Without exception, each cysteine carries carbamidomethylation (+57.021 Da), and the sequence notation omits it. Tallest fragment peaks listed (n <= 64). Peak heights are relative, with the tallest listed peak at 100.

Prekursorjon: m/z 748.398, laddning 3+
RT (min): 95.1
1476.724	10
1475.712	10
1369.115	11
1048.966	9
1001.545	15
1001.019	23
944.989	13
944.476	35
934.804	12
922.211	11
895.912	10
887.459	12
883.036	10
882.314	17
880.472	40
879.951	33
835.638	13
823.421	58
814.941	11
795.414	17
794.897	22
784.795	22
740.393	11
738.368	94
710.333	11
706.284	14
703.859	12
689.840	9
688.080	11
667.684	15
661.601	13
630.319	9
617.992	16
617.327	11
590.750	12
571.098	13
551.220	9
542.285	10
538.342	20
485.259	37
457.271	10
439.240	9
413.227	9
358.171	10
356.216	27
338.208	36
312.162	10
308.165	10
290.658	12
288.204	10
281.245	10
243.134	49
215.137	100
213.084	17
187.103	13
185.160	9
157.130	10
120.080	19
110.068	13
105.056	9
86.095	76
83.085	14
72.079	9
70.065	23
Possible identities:
1. EILELGLPDDGYNYLLHLR - 99%
Mods: none | Calculated mass: 2242.1634 Da | Matched intensity: 57% | Backbone bonds with an ion: 9 of 18 | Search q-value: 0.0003 | Source protein: Protein LTV1-like protein (L484_019425, W9RQV0) | Observed mass: 2242.172 Da | Order taken from the database: E1-I2, D9-L15, L16-H17, L18-R19
Annotation:
a2: 215.137
y12++: 738.368
L/I immonium: 86.095
y14++: 823.421
b2: 243.134
b4: 485.259
b3-H2O: 338.208
y16++: 944.476
y15++: 879.951
b3: 356.216
y17++: 1001.019
P immonium: 70.065
y13++: 794.897
y4: 538.342
int PD: 213.084
y17+++: 667.684
H immonium: 110.068
y2: 288.204
y12 isotope: 1476.724
y12: 1475.712
y11++: 689.840

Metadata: The sample analysed here came from Morus alba. Sample details: material: suspension culture cells; extract: total protein, phenol extraction, tryptic digest; treatment: control (unelicited); time: 72 h. Digested with trypsin. Acquisition: CID on 6550 iFunnel Q-TOF LC/MS.